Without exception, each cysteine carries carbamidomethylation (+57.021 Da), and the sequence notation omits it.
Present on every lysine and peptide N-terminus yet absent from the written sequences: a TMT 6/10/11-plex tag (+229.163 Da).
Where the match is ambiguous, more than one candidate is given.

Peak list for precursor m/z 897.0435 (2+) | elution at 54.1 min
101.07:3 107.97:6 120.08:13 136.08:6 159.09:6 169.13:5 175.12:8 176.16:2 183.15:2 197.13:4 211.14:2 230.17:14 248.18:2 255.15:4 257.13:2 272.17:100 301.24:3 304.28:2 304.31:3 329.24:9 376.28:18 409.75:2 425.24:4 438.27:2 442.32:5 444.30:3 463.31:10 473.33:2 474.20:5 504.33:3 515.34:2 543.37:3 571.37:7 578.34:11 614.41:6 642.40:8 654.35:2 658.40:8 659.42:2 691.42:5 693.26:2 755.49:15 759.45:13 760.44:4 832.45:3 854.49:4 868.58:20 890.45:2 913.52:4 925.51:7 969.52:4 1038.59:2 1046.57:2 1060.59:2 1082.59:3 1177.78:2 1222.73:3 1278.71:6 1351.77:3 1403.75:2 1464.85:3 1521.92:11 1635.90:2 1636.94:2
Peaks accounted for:
101.07	imm Q
175.12	y1+
183.15	internal-LP-CO
211.14	internal-LP
230.17	intact tag
255.15	y2-NH3+
272.17	y2+
301.24	a1+
329.24	b1+
438.27	internal-PLVQ
442.32	b2+
543.37	a3+
571.37	b3+
614.41	a4+
642.40	b4+
654.35	internal-PLVQTD
755.49	b5+
868.58	b6+
925.51	y8+
1038.59	y9+
1177.78	b9+
1222.73	y11+
1351.77	y12+
1464.85	y13+
1521.92	b12+
Proposed peptides:
1. VLEAILPLVQTDPR, 0.99
Modifications: only the fixed ones
Calculated monoisotopic mass: 1792.0661 Da
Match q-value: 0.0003
Residues whose order the peaks leave open: P7-V9, Q10-D12

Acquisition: Sample source (organism): Rattus norvegicus. The study asks how gonadotropin-releasing hormone (GnRH) stimulation changes protein abundance and protein phosphorylation in the rat adenohypophysis, in relation to FSH synthesis and secretion. Male rats received a GnRH analog (gonadorelin) or served as negative controls, three pooled replicates per group. Samples were TMT-labelled, combined, fractionated by high-pH HPLC and analysed for the proteome and an IMAC-enriched phosphoproteome. The sample: material: adenohypophysis; multiplexed conditions: negative control and GnRH (gonadorelin) treated. The peptides come from proteins digested with trypsin. MS instrument: Q Exactive HF | fragmentation: HCD.